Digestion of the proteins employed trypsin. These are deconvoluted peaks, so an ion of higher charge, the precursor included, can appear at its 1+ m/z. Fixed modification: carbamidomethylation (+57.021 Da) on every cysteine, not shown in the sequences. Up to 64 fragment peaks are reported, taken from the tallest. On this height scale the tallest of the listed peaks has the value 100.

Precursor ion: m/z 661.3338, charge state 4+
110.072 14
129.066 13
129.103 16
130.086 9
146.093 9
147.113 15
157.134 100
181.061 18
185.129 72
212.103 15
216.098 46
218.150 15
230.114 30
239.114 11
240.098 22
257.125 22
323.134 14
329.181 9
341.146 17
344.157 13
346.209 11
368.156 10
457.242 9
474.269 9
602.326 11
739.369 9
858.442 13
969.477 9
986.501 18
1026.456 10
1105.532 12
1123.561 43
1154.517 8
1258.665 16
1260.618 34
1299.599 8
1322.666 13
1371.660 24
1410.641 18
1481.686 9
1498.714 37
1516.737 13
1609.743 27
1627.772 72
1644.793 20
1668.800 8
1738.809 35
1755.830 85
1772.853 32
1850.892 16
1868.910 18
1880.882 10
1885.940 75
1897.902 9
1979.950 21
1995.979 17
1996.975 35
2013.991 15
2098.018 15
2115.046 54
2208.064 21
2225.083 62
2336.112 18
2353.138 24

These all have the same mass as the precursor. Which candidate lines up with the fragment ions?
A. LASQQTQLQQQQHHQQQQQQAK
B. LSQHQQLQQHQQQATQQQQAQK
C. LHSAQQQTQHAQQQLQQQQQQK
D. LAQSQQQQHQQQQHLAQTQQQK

(A)
b and y ions with a match: 16 for A, 6 for B, 1 for C and 3 for D.

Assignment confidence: 99%
Annotated peaks:
imm(H): 110.072
y1-H2O: 129.103
y1-NH3: 130.086
y1: 147.113
a2: 157.134
b2: 185.129
int(QT-H2O): 212.103
int(SQ): 216.098
y2: 218.150
int(QT): 230.114
int(QQ): 257.125
y3-NH3: 329.181
int(SQQ): 344.157
y3: 346.209
y4-NH3: 457.242
y4: 474.269
y5: 602.326
b7-H2O: 739.369
y7: 858.442
y8-NH3: 969.477
y8: 986.501
y9: 1123.561
y10: 1260.618
y11-NH3: 1371.660
y12: 1516.737
y13-NH3: 1627.772
y13: 1644.793
y14-NH3: 1755.830
y14: 1772.853
y15-NH3: 1868.910
y15: 1885.940
y16-NH3: 1996.975
y16: 2013.991
y17-NH3: 2098.018
y17: 2115.046
y18-H2O: 2225.083
y19-H2O: 2353.138